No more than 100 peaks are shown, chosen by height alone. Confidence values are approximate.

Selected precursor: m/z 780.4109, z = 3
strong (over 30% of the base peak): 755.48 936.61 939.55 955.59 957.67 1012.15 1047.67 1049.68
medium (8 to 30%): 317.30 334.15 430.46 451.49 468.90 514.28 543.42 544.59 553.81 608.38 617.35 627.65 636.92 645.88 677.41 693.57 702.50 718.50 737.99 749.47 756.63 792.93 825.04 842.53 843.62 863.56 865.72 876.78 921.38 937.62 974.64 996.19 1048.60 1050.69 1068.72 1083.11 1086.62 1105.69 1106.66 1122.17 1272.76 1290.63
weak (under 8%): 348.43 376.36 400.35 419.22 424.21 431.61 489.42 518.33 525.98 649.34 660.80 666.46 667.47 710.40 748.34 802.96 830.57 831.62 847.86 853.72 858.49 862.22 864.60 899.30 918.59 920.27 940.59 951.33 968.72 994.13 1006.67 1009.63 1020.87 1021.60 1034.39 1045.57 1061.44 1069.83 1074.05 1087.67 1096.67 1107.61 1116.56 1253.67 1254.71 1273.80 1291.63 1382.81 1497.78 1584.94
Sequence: [iTRAQ8plex]-ALQTFAIGM[Oxidation]EDSPDLLAAR [firm, 99%]
PTMs: an iTRAQ 8-plex tag on the N-terminus and oxidation on M9 | Molecular formula: C95[13C]7H167N26[15N]O33S | Neutral mass: 2338.211 Da | Order not fixed by the main ion series: P13-D14
Peak annotations: 317.30 [y3], 376.36 [b1], 430.46 [y4], 431.61 [y4 iso1], 489.42 [b2], 543.42 [y5], 608.38 [y11-H2O^2], 617.35 [y11^2 or b3], 627.65 [b9^2], 636.92 [y12-H2O^2], 645.88 [y12^2], 693.57 [y13-H2O^2], 702.50 [y13^2], 718.50 [b4], 737.99 [y14^2], 749.47 [b11^2], 755.48 [y7], 756.63 [y7 iso1], 792.93 [b12^2], 842.53 [y8], 843.62 [y8 iso1], 862.22 [y16^2], 918.59 [b6-H2O], 936.61 [b6], 937.62 [b6 iso1], 955.59 [b15^2], 957.67 [y9], 1012.15 [b16^2], 1047.67 [b17^2], 1049.68 [b7], 1050.69 [b7 iso1], 1083.11 [b18^2], 1086.62 [y10], 1087.67 [y10 iso1], 1106.66 [b8], 1107.61 [b8 iso1], 1253.67 [b9], 1254.71 [b9 iso1], 1290.63 [y12], 1291.63 [y12 iso1], 1382.81 [b10], 1497.78 [b11], 1584.94 [b12]

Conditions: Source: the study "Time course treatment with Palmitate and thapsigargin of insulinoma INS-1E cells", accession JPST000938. Sampled organism(s): Rattus rattus. Sample conditions: material: INS-1E insulinoma cells; strain: INS-1E. Digestion protease: trypsin. Measured on LTQ Orbitrap Velos (CID). Fragment tolerance: 0.5 m/z.